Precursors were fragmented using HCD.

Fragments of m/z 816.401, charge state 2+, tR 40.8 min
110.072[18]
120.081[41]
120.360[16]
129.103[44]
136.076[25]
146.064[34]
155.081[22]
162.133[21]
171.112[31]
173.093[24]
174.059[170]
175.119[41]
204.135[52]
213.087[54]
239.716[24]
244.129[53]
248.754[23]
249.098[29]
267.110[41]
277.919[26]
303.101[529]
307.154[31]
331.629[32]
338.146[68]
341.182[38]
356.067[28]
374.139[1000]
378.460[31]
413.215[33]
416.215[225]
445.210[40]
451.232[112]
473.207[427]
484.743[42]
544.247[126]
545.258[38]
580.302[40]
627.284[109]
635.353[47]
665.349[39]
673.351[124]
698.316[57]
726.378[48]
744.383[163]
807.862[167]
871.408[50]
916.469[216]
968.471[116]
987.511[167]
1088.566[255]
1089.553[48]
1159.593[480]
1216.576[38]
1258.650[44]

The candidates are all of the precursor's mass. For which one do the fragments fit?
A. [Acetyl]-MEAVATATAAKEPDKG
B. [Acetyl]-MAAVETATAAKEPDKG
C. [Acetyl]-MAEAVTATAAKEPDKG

Choose A, [Acetyl]-MEAVATATAAKEPDKG.

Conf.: 99%
Peaks accounted for:
204.135	y2 +KG
416.215	y4 +PD
545.258	y5 +E
673.351	y6 +K
744.383	y7 +A
916.469	y9 +TA
987.511	y10 +A
1088.566	y11 +T
1159.593	y12 +A
580.302	y12²⁺
1258.650	y13 +V
665.349	y14²⁺ +A
174.059	b1 +[Acetyl]-M
303.101	b2 +E
374.139	b3 +A
473.207	b4 +V
544.247	b5 +A
1216.576	b12
726.378	y7-H2O
627.284	b6-H2O
698.316	b7-H2O
146.064	a1
445.210	a4
155.081	int. AT-H2O
171.112	int. AV
173.093	int. AT
213.087	int. PD
244.129	int. DK
341.182	int. PDK